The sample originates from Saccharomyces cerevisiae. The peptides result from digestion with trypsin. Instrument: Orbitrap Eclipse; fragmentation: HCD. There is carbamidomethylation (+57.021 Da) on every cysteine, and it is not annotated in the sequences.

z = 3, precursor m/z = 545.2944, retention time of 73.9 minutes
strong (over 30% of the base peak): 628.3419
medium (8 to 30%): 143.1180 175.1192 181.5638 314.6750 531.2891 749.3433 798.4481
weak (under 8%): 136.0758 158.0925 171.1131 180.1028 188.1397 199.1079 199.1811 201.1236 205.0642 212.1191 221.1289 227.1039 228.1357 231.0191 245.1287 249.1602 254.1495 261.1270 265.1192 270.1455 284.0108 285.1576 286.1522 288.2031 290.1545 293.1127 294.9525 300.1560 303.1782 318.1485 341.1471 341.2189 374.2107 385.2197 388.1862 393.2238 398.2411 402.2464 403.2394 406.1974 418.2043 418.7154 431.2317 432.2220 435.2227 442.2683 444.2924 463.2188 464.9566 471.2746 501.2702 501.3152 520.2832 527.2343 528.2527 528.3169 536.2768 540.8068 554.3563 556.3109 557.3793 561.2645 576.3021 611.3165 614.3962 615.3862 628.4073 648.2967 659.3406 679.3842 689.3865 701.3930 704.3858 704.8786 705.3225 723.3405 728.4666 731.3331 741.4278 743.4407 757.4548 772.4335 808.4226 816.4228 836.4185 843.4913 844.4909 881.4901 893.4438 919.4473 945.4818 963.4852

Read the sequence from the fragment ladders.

A precursor at m/z 545.2944 with charge 3+ means a neutral mass of 1632.861 Da.

The y series is read from the C-terminus and starts from water plus a proton (19.018):
y1 175.1192: +156.1014 = R
y2 288.2031: +113.0839 = L/I
y3 402.2464: +114.0433 = N
y4 531.2891: +129.0427 = E
y5 628.3419: +97.0528 = P
y6 741.4278: +113.0859 = L/I
y7 798.4481: +57.0203 = G
y8 945.4818: +147.0337 = M(+15.99)
Difference between MH+ and the last y ion: 688.39 = an unassigned stretch

Stepping through the b ions from the N-terminus, beginning from a proton (1.007):
b2 171.1131: +170.1058 = a gap that fits A + V, or G + L/I (order open)
b3 300.1560: +129.0429 = E
b4 463.2188: +163.0628 = Y
b5 576.3021: +113.0833 = L/I
b6 689.3865: +113.0844 = L/I
b7 836.4185: +147.0320 = M(+15.99)
b8 893.4438: +57.0253 = G

The steps fix [170.1058 Da]EYLLM[+15.9949]GLPENLR, where a mass stands for residues that they leave open. Any L could be I.

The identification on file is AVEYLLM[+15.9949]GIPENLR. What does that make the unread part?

170.1058 = AV (calculated 170.106)
Its calculated mass is 1632.855 Da, and the precursor gives 1632.861.

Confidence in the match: 99%
Annotated peaks: 175.1192 = y1 +R | 288.2031 = y2 +L | 402.2464 = y3 +N | 531.2891 = y4 +E | 628.3419 = y5 +P | 314.6750 = y5²⁺ | 741.4278 = y6 +I | 798.4481 = y7 +G | 945.4818 = y8 +M[+15.9949] | 171.1131 = b2 +AV | 300.1560 = b3 +E | 463.2188 = b4 +Y | 576.3021 = b5 +L | 689.3865 = b6 +L | 836.4185 = b7 +M[+15.9949] | 893.4438 = b8 +G | 158.0925 = y1-NH3 | 385.2197 = y3-NH3 | 611.3165 = y5-NH3 | 881.4901 = y8-CH4SO | 143.1180 = a2 | 435.2227 = a4 | 808.4226 = a7 | 199.1079 = internal PE-CO | 205.0642 = internal M[+15.9949]G | 227.1039 = internal PE | 228.1357 = internal NL | 261.1270 = internal LM[+15.9949] | 265.1192 = internal EY-CO | 293.1127 = internal EY | 318.1485 = internal LM[+15.9949]G | 341.1471 = internal PEN | 374.2107 = internal LLM[+15.9949] | 388.1862 = internal EYL-H2O | 406.1974 = internal EYL | 431.2317 = internal LLM[+15.9949]G | 136.0758 = imm(Y)